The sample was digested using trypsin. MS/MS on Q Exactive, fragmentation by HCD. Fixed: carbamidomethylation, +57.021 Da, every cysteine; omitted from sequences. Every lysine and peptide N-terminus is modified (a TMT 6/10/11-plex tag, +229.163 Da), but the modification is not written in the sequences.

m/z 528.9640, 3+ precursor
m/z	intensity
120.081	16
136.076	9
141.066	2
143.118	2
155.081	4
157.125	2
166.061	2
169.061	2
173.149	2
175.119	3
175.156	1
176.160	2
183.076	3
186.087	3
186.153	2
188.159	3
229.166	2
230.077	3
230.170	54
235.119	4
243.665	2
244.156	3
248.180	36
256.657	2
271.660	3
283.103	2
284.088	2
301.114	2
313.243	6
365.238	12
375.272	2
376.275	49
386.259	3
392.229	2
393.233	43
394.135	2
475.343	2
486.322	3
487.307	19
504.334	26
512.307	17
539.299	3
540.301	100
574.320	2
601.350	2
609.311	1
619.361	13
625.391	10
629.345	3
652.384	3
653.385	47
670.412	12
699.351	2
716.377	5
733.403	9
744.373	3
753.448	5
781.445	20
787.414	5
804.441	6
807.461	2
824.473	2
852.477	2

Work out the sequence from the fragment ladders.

The precursor m/z of 528.9640 at charge 3+ translates to a neutral mass of 1583.870 Da.

y ions in order from the C-terminus, measured from water plus a proton (19.018):
y1 376.275: +357.257 = K(+229.16)
y2 504.334: +128.059 = Q
y3 619.361: +115.027 = D
y4 733.403: +114.042 = N
y5 804.441: +71.038 = A
End of the y ladder to MH+: 780.44 = a gap, left open

From the N-terminus, the b series, with one proton (1.007) as its origin:
b1 393.233: +392.226 = Y with the terminal +229.16
b2 540.301: +147.068 = F
b3 653.385: +113.084 = L/I
b4 781.445: +128.060 = Q
b5 852.477: +71.032 = A

The peptide comes out as YFLQANDQK, calculated mass 1583.871 Da. These steps cannot tell L from I.

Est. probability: 0.99
Annotation:
120.081  F immonium
136.076  Y immonium
186.087  internal-AN
230.077  internal-ND
230.170  cleaved tag
244.156  y2-NH3++
301.114  internal-AND
365.238  a1
376.275  y1
393.233  b1
486.322  y2-H2O
487.307  y2-NH3
504.334  y2
512.307  a2
540.301  b2
601.350  y3-H2O
619.361  y3
625.391  a3
653.385  b3
716.377  y4-NH3
733.403  y4
753.448  a4
781.445  b4
787.414  y5-NH3
804.441  y5
852.477  b5